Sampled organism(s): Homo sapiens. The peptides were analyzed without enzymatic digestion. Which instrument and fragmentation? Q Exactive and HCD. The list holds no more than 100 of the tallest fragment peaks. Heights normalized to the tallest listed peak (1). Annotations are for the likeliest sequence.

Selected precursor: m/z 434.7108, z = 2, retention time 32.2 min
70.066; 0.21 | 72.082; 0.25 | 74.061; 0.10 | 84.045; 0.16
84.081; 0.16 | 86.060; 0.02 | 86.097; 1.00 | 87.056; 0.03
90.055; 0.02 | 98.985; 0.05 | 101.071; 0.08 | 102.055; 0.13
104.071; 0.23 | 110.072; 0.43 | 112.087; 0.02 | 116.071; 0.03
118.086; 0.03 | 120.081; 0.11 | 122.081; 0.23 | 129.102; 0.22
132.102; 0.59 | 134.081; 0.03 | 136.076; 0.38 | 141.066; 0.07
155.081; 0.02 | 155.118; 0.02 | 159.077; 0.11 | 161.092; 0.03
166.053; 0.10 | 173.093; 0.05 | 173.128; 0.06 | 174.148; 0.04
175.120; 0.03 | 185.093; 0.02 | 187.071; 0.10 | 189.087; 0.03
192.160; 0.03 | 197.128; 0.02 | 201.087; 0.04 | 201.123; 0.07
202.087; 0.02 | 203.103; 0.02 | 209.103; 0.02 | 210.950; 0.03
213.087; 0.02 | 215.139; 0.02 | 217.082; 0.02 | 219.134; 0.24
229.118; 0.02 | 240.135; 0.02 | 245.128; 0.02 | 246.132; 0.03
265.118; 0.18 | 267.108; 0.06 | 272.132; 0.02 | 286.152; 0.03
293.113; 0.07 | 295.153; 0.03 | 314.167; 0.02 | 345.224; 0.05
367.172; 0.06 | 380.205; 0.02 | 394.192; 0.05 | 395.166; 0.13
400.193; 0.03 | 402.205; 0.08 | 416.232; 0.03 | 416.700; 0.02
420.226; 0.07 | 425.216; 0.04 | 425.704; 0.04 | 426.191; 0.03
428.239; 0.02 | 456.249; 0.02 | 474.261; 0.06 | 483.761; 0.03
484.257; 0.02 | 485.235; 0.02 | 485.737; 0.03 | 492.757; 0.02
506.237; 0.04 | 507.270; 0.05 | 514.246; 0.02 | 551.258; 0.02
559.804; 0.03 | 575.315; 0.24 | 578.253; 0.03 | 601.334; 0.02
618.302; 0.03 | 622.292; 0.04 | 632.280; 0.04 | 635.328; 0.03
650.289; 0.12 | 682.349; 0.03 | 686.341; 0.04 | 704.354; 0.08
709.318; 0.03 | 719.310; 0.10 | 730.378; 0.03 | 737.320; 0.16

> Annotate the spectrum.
{"y1 +L": 132.10, "y2 +S": 219.13, "y7": 682.35, "b2 +GE": 187.07, "b4 +AH": 395.17, "b7 +PSA": 650.29, "b8 +S": 737.32, "y2-H2O": 201.12, "y5-H2O": 456.25, "b7-H2O": 632.28, "b8-H2O": 719.31, "a2": 159.08, "a4": 367.17, "a7": 622.29, "precursor-H2O^2+": 425.70, "internal-EA-CO": 173.09, "internal-PS": 185.09, "internal-EA": 201.09, "internal-AH": 209.10, "imm(P)": 70.07, "imm(E-H2O)": 84.05, "imm(L/I)": 86.10, "imm(E)": 102.06, "imm(H)": 110.07}

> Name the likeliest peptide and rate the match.
1. GEAHPSASL: 99%

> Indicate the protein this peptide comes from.
Transmembrane protein 209 (TMEM209, Q96SK2), residues 4 to 12.

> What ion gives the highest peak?
m/z 86.097 corresponds to imm(L/I), i.e. the immonium ion of leucine or isoleucine.

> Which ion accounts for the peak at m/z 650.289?
m/z 650.289 is due to b7, that is, the first 7 residues (GEAHPSA), charge 1+.

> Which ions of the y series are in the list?
y1, y2 and y7.